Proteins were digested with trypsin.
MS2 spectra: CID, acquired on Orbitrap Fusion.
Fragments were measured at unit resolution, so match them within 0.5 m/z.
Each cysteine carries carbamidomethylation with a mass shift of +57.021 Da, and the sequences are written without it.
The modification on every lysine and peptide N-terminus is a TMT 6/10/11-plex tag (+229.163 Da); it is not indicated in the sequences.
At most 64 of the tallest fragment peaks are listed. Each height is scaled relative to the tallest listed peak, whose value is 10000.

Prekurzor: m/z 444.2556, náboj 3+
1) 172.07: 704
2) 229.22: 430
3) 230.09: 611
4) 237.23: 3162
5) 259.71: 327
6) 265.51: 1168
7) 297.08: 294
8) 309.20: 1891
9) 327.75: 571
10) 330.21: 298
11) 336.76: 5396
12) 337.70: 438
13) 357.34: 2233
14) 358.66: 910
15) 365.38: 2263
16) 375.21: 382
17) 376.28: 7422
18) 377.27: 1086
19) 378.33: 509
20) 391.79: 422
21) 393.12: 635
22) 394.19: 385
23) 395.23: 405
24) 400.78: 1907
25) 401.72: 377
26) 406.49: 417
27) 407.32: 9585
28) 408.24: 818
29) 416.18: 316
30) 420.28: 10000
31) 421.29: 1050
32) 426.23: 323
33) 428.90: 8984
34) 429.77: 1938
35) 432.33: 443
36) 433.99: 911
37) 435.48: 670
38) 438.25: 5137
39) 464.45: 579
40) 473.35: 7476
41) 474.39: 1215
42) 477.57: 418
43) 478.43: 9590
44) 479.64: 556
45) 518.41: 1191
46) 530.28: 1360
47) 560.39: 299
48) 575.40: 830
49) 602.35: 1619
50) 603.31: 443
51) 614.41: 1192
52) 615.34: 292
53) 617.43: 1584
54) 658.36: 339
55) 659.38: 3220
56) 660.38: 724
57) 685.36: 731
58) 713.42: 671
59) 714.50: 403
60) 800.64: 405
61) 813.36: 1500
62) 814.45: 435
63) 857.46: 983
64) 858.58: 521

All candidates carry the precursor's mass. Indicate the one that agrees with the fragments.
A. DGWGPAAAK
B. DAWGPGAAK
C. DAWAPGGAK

DAWGPGAAK, option B. Count the b and y ions that match: 4 for A, 10 for B and 5 for C.

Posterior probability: 98%
Peak identities: 376.28 [y1]; 518.41 [y3]; 259.71 [y3++]; 575.40 [y4]; 336.76 [y5++]; 365.38 [y6++]; 416.18 [b2]; 602.35 [b3]; 659.38 [b4]; 330.21 [b4++]; 813.36 [b6]; 407.32 [b6++]; 478.43 [b8++]; 433.99 [b7-H2O++]; 438.25 [prec-H2O+++]; 377.27 [y1 M+1]; 603.31 [b3 M+1]; 660.38 [b4 M+1]; 814.45 [b6 M+1]